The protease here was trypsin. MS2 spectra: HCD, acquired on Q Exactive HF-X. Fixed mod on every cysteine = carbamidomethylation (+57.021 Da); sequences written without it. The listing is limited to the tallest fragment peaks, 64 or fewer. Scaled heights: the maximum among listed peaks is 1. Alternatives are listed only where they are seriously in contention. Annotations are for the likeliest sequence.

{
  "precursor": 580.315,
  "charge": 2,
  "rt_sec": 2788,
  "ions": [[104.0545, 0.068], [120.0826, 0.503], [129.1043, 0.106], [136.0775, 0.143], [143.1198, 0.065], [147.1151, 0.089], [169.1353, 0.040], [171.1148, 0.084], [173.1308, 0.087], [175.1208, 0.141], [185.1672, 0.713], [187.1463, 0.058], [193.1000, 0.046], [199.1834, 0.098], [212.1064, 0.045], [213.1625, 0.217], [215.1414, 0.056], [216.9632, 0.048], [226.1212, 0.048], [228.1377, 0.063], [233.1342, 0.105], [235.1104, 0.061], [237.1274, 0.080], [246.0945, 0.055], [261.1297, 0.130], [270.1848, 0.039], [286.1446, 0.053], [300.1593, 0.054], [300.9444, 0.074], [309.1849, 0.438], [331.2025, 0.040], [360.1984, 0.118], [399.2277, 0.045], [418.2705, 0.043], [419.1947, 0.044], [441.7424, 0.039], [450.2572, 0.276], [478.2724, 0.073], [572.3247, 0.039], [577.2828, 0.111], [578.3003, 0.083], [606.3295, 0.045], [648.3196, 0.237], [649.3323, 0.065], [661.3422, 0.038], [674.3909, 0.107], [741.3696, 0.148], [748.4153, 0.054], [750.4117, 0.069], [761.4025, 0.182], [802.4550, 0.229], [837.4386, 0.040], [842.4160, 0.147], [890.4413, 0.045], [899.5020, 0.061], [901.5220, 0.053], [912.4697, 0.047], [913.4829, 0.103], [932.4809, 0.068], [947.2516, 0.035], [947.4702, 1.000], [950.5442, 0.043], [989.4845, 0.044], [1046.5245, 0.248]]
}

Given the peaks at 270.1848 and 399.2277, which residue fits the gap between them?
The interval measures 129.0429 and matches glutamate (E), residue mass 129.0426.

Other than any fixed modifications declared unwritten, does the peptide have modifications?
The answer is no.

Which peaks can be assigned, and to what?
175.12 -> y1, 185.17 -> a2, 213.16 -> b2, 270.18 -> b3, 286.14 -> VGE internal, 300.16 -> GEL internal, 399.23 -> b4, 577.28 -> y4, 648.32 -> y5, 761.40 -> y6, 890.44 -> y7, 947.47 -> y8

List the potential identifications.
IVGELASWER
Conf.: very strong, 99%

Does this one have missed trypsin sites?
Missed sites: 0.